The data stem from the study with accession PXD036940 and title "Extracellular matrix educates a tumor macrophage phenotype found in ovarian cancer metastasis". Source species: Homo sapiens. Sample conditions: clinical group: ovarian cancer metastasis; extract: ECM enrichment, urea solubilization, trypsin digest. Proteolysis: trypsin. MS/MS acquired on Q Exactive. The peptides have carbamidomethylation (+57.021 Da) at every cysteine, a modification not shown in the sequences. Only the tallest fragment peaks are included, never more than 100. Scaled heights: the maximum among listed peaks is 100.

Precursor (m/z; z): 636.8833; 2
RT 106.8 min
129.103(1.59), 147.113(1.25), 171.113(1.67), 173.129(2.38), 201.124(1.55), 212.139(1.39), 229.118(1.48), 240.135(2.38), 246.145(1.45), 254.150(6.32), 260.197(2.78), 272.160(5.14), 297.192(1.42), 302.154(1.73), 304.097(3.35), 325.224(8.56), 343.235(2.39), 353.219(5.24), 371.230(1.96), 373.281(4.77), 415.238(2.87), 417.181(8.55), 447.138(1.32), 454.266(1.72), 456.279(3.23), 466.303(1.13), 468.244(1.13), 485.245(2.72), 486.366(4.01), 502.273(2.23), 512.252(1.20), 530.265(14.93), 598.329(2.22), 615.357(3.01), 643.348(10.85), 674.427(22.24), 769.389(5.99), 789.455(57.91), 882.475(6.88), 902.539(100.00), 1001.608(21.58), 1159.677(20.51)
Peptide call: LGTVIDGMLLLK, 99%
Chemical formula: C58H105N13O16S; Precursor error: -0.2 ppm; Matched intensity: 83%; Organism: Homo sapiens; Neutral mass: 1271.752 Da; Specificity: one end was not made by the enzyme
Fragment assignments: [(147.113, "y1+"), (260.197, "y2+"), (373.281, "y3+"), (486.366, "y4+"), (674.427, "y6+"), (789.455, "y7+"), (902.539, "y8+"), (1001.608, "y9+"), (1159.677, "y11+"), (171.113, "b2+"), (272.160, "b3+"), (371.230, "b4+"), (129.103, "y1-H2O+"), (254.150, "b3-H2O+"), (353.219, "b4-H2O+"), (466.303, "b5-H2O+"), (769.389, "b8-H2O+"), (882.475, "b9-H2O+"), (343.235, "a4+"), (173.129, "int TV-CO"), (201.124, "int TV"), (229.118, "int ID"), (302.154, "int GML"), (304.097, "int DGM"), (415.238, "int GMLL"), (417.181, "int IDGM")]